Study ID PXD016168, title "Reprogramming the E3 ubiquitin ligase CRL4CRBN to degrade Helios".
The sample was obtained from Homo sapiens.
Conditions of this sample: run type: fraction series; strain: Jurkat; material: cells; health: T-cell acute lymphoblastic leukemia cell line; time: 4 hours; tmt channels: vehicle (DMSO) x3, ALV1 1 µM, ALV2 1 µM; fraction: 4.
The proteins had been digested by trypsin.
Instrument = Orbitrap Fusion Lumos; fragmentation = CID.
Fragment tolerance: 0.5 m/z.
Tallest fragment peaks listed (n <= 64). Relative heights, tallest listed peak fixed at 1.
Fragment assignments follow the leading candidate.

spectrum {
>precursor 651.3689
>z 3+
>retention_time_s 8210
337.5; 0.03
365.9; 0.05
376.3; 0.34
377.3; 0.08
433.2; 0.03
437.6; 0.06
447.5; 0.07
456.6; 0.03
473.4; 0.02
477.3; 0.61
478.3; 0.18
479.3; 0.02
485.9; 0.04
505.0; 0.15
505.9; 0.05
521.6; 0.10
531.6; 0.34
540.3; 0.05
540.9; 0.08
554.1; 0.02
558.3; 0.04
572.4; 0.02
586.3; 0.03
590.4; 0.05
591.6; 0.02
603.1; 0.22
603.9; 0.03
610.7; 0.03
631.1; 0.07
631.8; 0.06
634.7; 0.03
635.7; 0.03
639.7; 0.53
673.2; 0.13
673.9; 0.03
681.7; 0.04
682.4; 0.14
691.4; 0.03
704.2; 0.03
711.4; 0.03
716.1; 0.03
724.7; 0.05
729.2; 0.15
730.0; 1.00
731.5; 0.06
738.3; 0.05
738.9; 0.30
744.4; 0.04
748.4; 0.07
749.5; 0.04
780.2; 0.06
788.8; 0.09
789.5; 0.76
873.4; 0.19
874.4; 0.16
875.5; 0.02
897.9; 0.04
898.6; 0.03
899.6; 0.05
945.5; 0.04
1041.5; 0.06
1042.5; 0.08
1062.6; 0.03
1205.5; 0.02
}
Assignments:
mz,ion
376.3,y1
377.3,y1 M+1
477.3,y2
478.3,y2 M+1
485.9,b6^2+
521.6,b7^2+
558.3,b3
572.4,y3-H2O
590.4,y3
603.1,b8^2+
691.4,y4
729.2,b11-H2O^2+
744.4,b4
748.4,y5
749.5,y5 M+1
788.8,b12^2+
873.4,b5
1041.5,b7
Suggested sequence: (tmt)-SLQWEPAYGTLTK(tmt) (very strong)
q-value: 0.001
Precursor neutral mass: 1951.085 Da